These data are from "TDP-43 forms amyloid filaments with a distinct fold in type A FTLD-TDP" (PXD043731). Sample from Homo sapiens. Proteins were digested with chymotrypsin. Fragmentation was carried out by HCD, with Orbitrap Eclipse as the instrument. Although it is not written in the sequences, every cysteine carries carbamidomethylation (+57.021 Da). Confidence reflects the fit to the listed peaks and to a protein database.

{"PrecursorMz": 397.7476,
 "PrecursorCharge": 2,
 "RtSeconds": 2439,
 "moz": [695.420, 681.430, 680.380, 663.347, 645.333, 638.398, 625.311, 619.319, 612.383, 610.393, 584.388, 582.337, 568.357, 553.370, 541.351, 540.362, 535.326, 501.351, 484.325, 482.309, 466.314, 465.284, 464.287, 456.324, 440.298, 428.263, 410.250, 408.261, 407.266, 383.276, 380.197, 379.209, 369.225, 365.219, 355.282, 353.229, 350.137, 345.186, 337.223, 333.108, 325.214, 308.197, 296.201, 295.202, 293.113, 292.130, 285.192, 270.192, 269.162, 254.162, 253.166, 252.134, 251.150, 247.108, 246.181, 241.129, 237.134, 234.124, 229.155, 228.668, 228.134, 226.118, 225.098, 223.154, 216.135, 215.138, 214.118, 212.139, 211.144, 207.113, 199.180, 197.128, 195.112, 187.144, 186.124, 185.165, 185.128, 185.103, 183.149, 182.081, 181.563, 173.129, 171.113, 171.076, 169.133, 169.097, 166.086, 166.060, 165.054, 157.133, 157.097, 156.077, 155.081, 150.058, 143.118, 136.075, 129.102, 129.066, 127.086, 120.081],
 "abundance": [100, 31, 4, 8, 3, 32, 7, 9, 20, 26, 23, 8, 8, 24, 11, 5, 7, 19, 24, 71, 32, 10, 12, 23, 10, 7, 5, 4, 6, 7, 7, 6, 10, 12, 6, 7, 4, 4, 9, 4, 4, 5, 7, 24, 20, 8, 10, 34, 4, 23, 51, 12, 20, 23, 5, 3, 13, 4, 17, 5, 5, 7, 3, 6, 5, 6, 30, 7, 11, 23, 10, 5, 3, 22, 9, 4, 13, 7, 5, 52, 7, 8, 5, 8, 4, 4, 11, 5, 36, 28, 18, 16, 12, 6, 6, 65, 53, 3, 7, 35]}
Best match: VGGVPRPL
Match confidence: firm
Modified residues: none
Molecular formula: C36H63N11O9
Error: -0.5 ppm
Bonds covered: 5 of 7
Fragment matches:
229.155 y2
482.309 y4
638.398 y6
695.420 y7
157.097 b2
214.118 b3
211.144 y2-H2O
465.284 y4-NH3
129.102 a2
186.124 a3
353.229 internal-VPR
410.250 internal-GVPR